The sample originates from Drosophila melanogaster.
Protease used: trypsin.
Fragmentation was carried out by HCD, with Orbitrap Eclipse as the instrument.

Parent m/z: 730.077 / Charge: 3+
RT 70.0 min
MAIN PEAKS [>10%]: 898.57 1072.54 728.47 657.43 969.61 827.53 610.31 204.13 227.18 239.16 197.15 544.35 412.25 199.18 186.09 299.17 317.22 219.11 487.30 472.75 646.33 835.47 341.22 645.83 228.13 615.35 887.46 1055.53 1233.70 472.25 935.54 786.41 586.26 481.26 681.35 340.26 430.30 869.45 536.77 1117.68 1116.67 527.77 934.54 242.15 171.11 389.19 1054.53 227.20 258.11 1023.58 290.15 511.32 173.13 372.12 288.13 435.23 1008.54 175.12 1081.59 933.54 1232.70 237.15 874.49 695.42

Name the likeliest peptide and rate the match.
ILLM[+15.9949]QGGGTGQFAAVALNLIGK 99%

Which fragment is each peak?
171.11,internal-AV
186.09,internal-QG
199.18,a2
204.13,y2
219.11,internal-FA
227.18,b2
228.13,internal-LN
242.15,internal-AAV
290.15,internal-FAA
299.17,internal-ALN
317.22,y3
340.26,b3
341.22,internal-LNL
389.19,internal-LM[+15.9949]Q
412.25,internal-ALNL
430.30,y4
487.30,b4
544.35,y5
615.35,b5
657.43,y6
728.47,y7
786.41,b8
827.53,y8
869.45,b9-H2O
887.46,b9
898.57,y9
969.61,y10
1008.54,b11-CH4SO
1054.53,b11-H2O
1055.53,b11-H2O iso1
1072.54,b11
1116.67,y11
1117.68,y11 iso1